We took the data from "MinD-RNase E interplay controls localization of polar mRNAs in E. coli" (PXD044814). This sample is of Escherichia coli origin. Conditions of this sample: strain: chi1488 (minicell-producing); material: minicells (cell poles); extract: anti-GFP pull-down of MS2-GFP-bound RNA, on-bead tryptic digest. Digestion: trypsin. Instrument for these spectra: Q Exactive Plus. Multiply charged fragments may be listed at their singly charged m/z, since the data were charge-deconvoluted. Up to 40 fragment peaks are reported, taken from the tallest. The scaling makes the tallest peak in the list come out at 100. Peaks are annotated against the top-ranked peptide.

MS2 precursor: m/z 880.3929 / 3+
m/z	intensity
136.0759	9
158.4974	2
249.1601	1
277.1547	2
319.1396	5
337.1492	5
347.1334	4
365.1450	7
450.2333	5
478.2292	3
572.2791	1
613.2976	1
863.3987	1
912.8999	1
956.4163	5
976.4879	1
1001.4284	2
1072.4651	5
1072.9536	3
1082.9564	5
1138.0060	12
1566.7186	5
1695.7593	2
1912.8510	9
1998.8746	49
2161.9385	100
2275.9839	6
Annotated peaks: 572.2791 y5; 863.3987 y8; 976.4879 y9; 1566.7186 y14; 1695.7593 y15; 912.8999 y16 2+; 956.4163 y17 2+; 1998.8746 y18; 2161.9385 y19; 1138.0060 y20 2+; 365.1450 b4; 478.2292 b5; 1082.9564 b20 2+; 1072.4651 y19-H2O 2+; 1072.9536 y19-NH3 2+; 347.1334 b4-H2O; 337.1492 a4; 450.2333 a5; 249.1601 internal YI-CO; 277.1547 internal YI; 136.0759 immonium Y
Interpretation: GGSYIYSSEEGFRDDIGSFPNGER (90%)
Modifications: none
Formula: C114H163N31O42
Calculated monoisotopic mass: 2638.1572 Da
Precursor error: -0.1 ppm
Share of listed intensity explained: 90%
Backbone bonds with an ion: 11 of 23
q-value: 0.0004
Source protein: Protease 7 (ompT, P58603)
Species: Escherichia coli
Neutral mass: 2638.157 Da